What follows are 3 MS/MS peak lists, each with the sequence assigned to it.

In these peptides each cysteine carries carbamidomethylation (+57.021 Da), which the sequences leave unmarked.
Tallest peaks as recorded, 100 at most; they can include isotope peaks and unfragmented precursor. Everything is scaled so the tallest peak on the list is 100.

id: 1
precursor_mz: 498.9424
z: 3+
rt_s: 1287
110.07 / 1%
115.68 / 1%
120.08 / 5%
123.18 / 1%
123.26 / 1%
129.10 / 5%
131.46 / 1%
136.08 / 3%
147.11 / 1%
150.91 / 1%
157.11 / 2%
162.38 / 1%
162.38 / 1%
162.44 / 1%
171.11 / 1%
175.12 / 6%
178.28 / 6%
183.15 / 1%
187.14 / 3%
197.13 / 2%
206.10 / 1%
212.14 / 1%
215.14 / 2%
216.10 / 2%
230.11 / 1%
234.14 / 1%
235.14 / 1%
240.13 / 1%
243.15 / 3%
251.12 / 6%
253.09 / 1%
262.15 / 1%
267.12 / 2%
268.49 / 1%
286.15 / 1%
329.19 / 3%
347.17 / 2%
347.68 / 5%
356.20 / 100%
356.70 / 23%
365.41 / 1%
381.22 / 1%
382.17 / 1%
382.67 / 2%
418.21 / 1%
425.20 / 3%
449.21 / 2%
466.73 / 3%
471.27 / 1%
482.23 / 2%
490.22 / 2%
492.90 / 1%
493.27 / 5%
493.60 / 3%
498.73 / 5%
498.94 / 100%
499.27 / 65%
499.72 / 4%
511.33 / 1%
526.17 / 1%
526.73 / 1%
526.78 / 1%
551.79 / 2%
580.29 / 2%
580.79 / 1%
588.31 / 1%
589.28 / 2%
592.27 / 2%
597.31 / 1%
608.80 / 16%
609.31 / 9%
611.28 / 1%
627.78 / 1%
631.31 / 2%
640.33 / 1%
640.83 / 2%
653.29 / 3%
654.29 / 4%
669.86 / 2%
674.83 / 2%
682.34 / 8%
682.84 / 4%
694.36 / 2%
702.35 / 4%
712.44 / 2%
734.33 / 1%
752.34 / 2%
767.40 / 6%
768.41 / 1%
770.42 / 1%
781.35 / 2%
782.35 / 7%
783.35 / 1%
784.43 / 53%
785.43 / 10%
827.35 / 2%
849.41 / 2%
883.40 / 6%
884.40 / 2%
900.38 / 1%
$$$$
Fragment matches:
mz,ion
356.20,y6(2+)
498.94,p(3+)
784.43,b7
356.70,y6(2+) iso1
785.43,b7 iso1
175.12,y1
767.40,b7-17
493.27,p-17(3+)
347.68,y6-17(2+)
329.19,y3
243.15,y4(2+)
493.60,p-17(3+) iso1
694.36,y6-17
669.86,y12(2+)
157.11,y1-18
511.33,b4
768.41,b7-17 iso1
286.15,int. ER
381.22,b3-17
597.31,y5-17
Candidates:
1) RLQLSADPERPGR (prob. 99%)
Chemical formula: C62H107N23O20
Mass error: -0.6 ppm
Organism: Homo sapiens
Precursor neutral mass: 1493.805 Da
Stretches of unproven order: L2-L4, S5-D7, P8-E9, P11-G12

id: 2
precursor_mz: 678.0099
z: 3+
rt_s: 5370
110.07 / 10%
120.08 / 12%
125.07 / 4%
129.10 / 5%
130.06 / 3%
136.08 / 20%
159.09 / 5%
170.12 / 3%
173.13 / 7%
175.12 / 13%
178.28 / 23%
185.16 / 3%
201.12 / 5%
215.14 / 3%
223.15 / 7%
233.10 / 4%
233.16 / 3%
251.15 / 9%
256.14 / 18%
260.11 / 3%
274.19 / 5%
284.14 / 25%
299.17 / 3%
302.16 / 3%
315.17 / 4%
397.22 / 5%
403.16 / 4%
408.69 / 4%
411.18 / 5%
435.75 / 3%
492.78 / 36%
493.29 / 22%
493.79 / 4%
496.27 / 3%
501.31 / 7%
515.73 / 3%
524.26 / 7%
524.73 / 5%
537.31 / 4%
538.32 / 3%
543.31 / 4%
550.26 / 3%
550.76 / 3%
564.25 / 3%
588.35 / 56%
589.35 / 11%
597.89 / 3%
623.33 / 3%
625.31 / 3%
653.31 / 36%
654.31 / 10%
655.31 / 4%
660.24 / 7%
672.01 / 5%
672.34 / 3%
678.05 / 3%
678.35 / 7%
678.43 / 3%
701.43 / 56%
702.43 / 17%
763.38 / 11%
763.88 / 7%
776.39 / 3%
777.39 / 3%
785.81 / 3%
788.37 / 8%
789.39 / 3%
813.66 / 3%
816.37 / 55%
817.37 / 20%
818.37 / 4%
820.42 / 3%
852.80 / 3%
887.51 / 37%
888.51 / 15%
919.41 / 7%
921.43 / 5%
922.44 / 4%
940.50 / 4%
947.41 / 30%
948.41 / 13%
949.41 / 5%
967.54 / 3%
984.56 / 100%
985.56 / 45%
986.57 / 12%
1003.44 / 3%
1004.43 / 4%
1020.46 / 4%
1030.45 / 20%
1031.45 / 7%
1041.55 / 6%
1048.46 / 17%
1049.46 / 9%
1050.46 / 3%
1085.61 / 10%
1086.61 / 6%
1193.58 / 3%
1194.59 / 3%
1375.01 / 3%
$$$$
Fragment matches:
mz,ion
984.56,y8
588.35,y5
701.43,y6
816.37,b6
985.56,y8 iso1
887.51,y7
653.31,b5
492.78,y8(2+)
947.41,b7
284.14,int. PW
493.29,y8(2+) iso1
817.37,b6 iso1
136.08,Y immonium
1030.45,b8-18
256.14,int. PW-28
1048.46,b8
702.43,y6 iso1
888.51,y7 iso1
175.12,y1
948.41,b7 iso1
986.57,y8 iso2
589.35,y5 iso1
1085.61,y9
110.07,H immonium
654.31,b5 iso1
1049.46,b8 iso1
251.15,b2
788.37,a6
1031.45,b8-18 iso1
223.15,a2
501.31,y4
173.13,int. LS-28
524.26,b4
919.41,a7
1086.61,y9 iso1
411.18,b3
274.19,y2
397.22,int. PWL
159.09,W immonium
524.73,b8(2+)
201.12,int. LS
672.01,p-18(3+)
949.41,b7 iso2
543.31,y9(2+)
818.37,b6 iso2
315.17,int. LSN
233.10,int. MT
403.16,int. CLE
1020.46,a8
493.79,y8(2+) iso2
408.69,b6(2+)
655.31,b5 iso2
564.25,b9-18(2+)
672.34,p-18(3+) iso1
496.27,a4
435.75,y7-17(2+)
967.54,y8-17
1050.46,b8 iso2
515.73,b8-18(2+)
625.31,a5
Candidates:
1) HLCLEYMTPWLSNLVR (prob. 99%)
Chemical formula: C92H142N24O24S2
Mass error: +0.4 ppm
Organism: Homo sapiens
Precursor neutral mass: 2031.008 Da
Stretches of unproven order: H1-L2, N13-L14

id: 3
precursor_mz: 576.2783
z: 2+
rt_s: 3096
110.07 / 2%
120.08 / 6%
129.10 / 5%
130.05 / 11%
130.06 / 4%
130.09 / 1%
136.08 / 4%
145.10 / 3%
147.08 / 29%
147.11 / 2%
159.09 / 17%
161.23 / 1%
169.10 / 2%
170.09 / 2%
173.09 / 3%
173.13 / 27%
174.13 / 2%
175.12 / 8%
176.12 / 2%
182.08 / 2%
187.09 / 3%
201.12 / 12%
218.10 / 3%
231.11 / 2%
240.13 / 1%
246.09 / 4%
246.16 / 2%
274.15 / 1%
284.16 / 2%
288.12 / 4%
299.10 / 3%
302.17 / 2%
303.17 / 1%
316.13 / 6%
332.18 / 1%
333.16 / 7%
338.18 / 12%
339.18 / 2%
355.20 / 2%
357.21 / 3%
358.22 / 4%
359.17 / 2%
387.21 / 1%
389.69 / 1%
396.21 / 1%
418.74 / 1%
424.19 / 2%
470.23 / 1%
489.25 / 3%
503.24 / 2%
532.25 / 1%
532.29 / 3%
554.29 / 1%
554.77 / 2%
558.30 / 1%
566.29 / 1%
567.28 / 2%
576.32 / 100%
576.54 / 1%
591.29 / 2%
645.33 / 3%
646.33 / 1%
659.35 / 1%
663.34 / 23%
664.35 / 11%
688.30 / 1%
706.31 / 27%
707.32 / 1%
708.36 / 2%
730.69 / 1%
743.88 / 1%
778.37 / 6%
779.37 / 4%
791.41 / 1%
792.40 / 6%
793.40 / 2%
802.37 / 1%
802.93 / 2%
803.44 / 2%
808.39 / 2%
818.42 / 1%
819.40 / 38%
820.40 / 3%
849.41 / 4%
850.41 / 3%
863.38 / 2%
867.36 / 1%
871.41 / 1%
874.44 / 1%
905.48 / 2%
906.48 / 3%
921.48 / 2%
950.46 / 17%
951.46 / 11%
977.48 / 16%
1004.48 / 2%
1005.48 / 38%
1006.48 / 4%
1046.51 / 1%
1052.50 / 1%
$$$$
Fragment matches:
mz,ion
819.40,b7
1005.48,b8
147.08,y1
706.31,b6
159.09,W immonium
977.48,a8
130.05,y1-17
333.16,y2
316.13,y2-17
120.08,F immonium
1006.48,b8 iso1
187.09,b2-18
820.40,b7 iso1
503.24,b8(2+)
567.28,p-18(2+)
591.29,b5
1004.48,y8
791.41,a7
688.30,b6-18
802.37,b7-17
707.32,b6 iso1
Candidates:
1) FGRTEDLWQ (prob. 99%)
Chemical formula: C52H74N14O16
Mass error: +1.1 ppm
Organism: Homo sapiens
Precursor neutral mass: 1150.542 Da
Stretches of unproven order: G2-E5

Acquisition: The material is from Homo sapiens. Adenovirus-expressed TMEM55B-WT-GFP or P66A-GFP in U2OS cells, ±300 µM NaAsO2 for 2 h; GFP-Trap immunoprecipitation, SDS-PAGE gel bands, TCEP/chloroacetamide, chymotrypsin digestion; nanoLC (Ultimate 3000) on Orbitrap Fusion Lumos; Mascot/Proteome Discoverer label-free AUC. Sample conditions: strain: U2OS; material: cells; genotype: overexpression of TMEM55B-GFP; extract: GFP immunoprecipitation, gel bands. The fragmentation method was HCD, and the measurements were made on Orbitrap Fusion Lumos.